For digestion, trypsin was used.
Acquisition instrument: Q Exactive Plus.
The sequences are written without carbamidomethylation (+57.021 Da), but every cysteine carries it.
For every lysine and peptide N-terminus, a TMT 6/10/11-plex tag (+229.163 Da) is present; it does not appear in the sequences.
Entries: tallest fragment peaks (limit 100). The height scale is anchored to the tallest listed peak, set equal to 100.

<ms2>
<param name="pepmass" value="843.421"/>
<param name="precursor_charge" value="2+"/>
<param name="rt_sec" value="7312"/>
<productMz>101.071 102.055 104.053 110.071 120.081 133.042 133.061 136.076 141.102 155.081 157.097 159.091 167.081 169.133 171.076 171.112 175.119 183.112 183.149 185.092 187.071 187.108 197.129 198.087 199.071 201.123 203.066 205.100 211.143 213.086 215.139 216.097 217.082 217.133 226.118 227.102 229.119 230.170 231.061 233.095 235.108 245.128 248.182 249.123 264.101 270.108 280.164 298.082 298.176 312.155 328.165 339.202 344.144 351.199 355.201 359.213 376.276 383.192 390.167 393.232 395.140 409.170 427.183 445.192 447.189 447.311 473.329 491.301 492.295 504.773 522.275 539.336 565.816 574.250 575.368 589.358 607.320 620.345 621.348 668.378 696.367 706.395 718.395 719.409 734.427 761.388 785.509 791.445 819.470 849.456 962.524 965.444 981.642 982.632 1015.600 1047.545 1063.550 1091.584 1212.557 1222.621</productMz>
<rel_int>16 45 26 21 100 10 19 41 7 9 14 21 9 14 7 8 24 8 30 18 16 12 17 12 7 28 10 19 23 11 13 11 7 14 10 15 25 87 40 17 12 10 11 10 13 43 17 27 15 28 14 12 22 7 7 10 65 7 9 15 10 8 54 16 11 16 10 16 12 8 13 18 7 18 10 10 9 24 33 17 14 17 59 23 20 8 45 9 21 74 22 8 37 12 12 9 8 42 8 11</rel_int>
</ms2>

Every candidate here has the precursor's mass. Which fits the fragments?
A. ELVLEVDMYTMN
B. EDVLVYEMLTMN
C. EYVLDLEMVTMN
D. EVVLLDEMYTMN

C fits best. Matched b and y ions by option: 3 for A, 3 for B, 9 for C and 3 for D.

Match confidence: 0.99
Matched peaks: 133.061 -> y1; 264.101 -> y2; 359.213 -> b1; 522.275 -> b2; 621.348 -> b3; 734.427 -> b4; 849.456 -> b5; 1091.584 -> b7; 1222.621 -> b8; 447.189 -> y4-NH3; 102.055 -> imm. E; 104.053 -> imm. M; 136.076 -> imm. Y; 230.170 -> intact tag